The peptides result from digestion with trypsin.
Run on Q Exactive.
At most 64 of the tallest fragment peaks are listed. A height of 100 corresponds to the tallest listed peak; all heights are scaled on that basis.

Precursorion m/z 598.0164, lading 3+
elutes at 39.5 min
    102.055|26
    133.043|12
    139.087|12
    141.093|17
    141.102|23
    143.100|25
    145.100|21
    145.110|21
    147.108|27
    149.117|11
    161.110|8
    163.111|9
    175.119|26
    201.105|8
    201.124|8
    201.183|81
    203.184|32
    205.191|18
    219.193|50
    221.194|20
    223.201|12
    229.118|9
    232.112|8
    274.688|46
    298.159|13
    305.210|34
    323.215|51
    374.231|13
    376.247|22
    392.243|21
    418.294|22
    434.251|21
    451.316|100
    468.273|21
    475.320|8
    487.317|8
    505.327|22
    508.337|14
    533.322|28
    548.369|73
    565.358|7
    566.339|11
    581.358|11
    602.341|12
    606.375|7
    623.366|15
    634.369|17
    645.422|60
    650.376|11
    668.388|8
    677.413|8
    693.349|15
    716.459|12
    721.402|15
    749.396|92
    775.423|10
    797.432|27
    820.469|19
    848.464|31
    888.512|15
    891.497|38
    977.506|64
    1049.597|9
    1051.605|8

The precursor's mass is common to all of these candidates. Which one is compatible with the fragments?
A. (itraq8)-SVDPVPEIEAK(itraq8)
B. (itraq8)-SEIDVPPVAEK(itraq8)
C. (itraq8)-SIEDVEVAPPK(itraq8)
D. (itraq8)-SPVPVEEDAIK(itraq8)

C
How many b and y ions match? 2 for A, 5 for B, 12 for C and 2 for D.

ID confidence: very high, 99%
Fragment matches: Imm-E 102.055; y2++ 274.688; whole tag 305.210; y3++ 323.215; b1 392.243; y1 451.316; b2-H2O 487.317; b2 505.327; y2 548.369; a3 606.375; b3 634.369; y3 645.422; y4 716.459; a4 721.402; b4 749.396; a5 820.469; b5 848.464; b6 977.506